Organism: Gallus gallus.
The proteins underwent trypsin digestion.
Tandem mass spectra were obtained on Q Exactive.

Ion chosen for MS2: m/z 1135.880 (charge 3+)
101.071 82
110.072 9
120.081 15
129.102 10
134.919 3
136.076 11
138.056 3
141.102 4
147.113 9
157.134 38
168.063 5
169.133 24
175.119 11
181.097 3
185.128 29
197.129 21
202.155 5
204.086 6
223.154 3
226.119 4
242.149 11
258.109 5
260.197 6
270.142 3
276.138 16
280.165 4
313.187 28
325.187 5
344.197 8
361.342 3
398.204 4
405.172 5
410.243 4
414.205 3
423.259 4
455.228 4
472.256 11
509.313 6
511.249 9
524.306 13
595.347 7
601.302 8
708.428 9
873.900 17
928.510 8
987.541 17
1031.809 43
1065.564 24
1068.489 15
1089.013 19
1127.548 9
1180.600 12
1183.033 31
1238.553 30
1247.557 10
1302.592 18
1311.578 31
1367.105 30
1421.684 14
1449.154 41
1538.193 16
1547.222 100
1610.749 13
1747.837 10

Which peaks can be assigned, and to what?
mz,ion
147.113,y1
260.197,y2
423.259,y3
524.306,y4
595.347,y5
708.428,y6
928.510,y8
1065.564,y9
1180.600,y10
873.900,y14(2+)
1089.013,y18(2+)
1183.033,y20(2+)
1311.578,y22(2+)
1449.154,y24(2+)
1547.222,y26(2+)
185.128,b2
313.187,b3
410.243,b4
509.313,b5
129.102,y1-18
1238.553,y21-17(2+)
1302.592,y22-18(2+)
1367.105,y23-17(2+)
1538.193,y26-18(2+)
157.134,a2
169.133,int PV-28
197.129,int PV
226.119,int QP
242.149,int LQ
258.109,int QE
325.187,int QPV
344.197,int PVF
472.256,int QPVF
101.071,imm. Q
110.072,imm. H
120.081,imm. F
136.076,imm. Y

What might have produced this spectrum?
ALQPVFQEQGMTETVHNWEDHGYLATYIK
Estimated confidence: 99%
Lower-ranked matches: none

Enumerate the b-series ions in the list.
b2, b3, b4 and b5.

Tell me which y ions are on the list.
y1, y2, y3, y4, y5, y6, y8, y9, y10, y14, y18, y20, y22, y24 and y26.